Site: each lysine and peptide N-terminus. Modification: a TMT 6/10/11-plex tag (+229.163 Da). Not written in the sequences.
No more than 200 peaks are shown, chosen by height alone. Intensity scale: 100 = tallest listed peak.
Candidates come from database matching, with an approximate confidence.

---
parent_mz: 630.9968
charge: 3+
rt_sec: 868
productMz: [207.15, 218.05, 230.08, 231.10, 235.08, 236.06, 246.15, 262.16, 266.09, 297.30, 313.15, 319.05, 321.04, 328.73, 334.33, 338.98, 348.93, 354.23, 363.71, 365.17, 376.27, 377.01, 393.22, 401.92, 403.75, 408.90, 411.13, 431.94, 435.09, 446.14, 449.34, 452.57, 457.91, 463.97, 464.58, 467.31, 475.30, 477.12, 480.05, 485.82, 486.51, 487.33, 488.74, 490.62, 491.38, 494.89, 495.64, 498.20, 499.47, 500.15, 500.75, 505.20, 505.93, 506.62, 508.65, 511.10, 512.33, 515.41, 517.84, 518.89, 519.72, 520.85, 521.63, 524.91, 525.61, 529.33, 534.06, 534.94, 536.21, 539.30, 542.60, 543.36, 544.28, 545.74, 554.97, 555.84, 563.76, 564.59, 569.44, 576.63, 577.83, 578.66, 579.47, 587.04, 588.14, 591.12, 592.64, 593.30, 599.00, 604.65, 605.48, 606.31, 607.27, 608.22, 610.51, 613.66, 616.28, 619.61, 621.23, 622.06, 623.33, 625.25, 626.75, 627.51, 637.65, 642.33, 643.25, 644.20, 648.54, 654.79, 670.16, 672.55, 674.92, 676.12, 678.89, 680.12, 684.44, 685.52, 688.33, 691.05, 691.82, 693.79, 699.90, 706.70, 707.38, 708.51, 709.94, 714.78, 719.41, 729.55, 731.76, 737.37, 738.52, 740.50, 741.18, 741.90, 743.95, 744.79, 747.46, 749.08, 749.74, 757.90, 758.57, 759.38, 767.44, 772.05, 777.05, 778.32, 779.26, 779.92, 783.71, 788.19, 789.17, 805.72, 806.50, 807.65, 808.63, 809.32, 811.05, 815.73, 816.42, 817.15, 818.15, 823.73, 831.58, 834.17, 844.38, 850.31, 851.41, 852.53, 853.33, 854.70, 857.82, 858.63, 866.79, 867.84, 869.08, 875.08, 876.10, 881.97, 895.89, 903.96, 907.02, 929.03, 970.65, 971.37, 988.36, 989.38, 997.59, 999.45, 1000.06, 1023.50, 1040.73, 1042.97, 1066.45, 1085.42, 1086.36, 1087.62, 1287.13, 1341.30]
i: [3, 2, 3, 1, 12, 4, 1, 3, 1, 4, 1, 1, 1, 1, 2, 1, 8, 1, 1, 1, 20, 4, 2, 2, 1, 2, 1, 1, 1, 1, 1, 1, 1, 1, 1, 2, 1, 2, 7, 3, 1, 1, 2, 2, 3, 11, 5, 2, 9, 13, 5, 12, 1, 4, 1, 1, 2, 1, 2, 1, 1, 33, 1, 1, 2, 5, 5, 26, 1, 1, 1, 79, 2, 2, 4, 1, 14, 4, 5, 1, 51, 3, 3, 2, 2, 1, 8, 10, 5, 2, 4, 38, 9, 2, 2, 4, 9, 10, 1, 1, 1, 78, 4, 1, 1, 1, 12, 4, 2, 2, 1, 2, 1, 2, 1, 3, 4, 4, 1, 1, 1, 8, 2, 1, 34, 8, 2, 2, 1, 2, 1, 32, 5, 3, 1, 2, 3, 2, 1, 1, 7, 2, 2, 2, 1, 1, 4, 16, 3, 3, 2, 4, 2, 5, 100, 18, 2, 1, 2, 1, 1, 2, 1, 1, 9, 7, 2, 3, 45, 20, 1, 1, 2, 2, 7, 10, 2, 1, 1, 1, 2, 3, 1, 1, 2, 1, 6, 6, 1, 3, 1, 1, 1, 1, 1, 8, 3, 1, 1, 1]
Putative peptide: YAENVPHNMTEK [99%]
Modifications: only the fixed ones; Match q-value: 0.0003; Taxon: Homo sapiens; Observed mass: 1889.969 Da
What each peak is: y1 (376.27) | b1 (393.22) | y6^2 (494.89) | y2 (505.20) | b7^2 (520.85) | y7^2 (543.36) | b8^2 (577.83) | b3 (593.30) | y3 (606.31) | y3 isotope (607.27) | precursor-18^3 (625.25) | b9^2 (643.25) | b10^2 (693.79) | b4 (707.38) | b4 isotope (708.51) | y4 (737.37) | y4 isotope (738.52) | a5 (778.32) | b5 (806.50) | b5 isotope (807.65) | y5 (851.41) | y5 isotope (852.53)

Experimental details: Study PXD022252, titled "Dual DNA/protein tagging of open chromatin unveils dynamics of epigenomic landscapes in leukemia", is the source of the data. The biological source of the sample is Homo sapiens. Biotin-labelled nuclear lysates enriched on streptavidin beads, on-bead LysC/trypsin digestion, TMT labelling, pooling, basic reversed-phase fractionation into 24 fractions; nanoLC on Accucore C18, Orbitrap Fusion with SPS-MS3 TMT quantification. Conditions of this sample: material: nuclear lysate; extract: streptavidin enrichment of biotin-tagged chromatin proteins. Protein digestion was performed with trypsin. Instrument: LTQ Orbitrap; fragmentation: CID. MS2 resolution: low (0.5 m/z tolerance).